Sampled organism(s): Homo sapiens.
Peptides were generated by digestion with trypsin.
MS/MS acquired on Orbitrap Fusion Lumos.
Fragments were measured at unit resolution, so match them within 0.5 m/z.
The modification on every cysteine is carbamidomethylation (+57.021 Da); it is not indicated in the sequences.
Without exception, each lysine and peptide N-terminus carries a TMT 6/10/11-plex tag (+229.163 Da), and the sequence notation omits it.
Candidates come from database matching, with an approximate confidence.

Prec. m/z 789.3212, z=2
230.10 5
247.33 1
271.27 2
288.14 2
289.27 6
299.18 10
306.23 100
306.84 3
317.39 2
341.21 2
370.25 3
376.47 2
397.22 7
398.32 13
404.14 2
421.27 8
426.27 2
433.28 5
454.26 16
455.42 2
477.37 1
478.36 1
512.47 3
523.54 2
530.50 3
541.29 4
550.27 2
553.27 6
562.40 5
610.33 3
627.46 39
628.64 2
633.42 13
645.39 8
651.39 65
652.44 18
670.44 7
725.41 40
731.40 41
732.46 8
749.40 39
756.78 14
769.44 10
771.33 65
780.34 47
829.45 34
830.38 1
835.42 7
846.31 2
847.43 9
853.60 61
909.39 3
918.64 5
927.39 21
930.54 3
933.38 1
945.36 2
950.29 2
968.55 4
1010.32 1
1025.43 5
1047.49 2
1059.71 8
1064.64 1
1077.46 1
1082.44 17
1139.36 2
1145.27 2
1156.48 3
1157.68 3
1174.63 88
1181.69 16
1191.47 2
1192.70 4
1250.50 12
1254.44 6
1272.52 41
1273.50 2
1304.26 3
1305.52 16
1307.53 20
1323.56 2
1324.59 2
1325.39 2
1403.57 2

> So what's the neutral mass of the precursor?
The value is 1576.628 Da, the product of (m/z − 1.00728) and 2.

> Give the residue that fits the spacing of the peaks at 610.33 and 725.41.
Delta = 115.08; match: aspartate (D) (residue mass 115.03).

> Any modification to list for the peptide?
Yes, record phosphorylation on S1.

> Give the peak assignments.
306.23 → y2
1174.63 → b10-98
651.39 → y5
853.60 → y7
780.34 → precursor-18(2+)
1272.52 → b10
725.41 → b5
749.40 → y6-17
627.46 → b5-98
829.45 → b7-98
927.39 → b7
652.44 → y5 13C
1082.44 → y10
1305.52 → b11-98
1181.69 → y11
633.42 → y5-18
398.32 → b2-98
421.27 → y3
397.22 → b1
835.42 → y7-18
289.27 → y2-17
553.27 → b3
1025.43 → y9
968.55 → y8
610.33 → b4
909.39 → b7-18
930.54 → b8-98
512.47 → b4-98
628.64 → b5-98 13C
1403.57 → b11
1273.50 → b10 13C
550.27 → y4
830.38 → b7-98 13C

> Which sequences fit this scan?
S[+79.9663]VGGDSDTEDMR
Confidence: 99%

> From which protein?
Protein TASOR (TASOR, Q9UK61), residues 694 to 705.

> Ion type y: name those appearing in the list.
y2, y3, y4, y5, y7, y8, y9, y10 and y11.

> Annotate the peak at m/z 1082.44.
Identity of m/z 1082.44: y10 - the last 10 residues (GGDSDTEDMR), charge 1+.